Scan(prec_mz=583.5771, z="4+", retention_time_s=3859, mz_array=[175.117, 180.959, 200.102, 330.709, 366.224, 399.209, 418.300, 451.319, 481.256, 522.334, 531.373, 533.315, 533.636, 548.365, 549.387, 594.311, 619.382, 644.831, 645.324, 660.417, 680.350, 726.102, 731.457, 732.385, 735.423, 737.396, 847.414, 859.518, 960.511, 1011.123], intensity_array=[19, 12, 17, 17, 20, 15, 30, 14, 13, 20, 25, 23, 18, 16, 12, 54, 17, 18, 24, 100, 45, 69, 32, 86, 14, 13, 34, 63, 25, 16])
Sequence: (tmtpro)-LLEAQIATGGIIDPVHSHR (99%)
Modified residues: a TMTpro tag on the N-terminus
Matched intensity: 64%
Bonds covered: 13 of 18
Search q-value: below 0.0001
Precursor neutral mass: 2330.279 Da
Explained peaks: 175.12 [y1] | 399.21 [y3] | 732.39 [y6] | 847.41 [y7] | 960.51 [y8] | 594.31 [y11(2+)] | 644.83 [y12(2+)] | 680.35 [y13(2+)] | 418.30 [b1] | 531.37 [b2] | 660.42 [b3] | 731.46 [b4] | 859.52 [b5] | 200.10 [AQ internal]

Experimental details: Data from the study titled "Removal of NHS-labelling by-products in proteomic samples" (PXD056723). The study covers Homo sapiens and Bos taurus. Conditions of this sample: strain: Expi293; material: cell line tryptic peptides; treatment: Tris quench. Enzyme: trypsin. The fragmentation method was HCD, and the measurements were made on Orbitrap Ascend.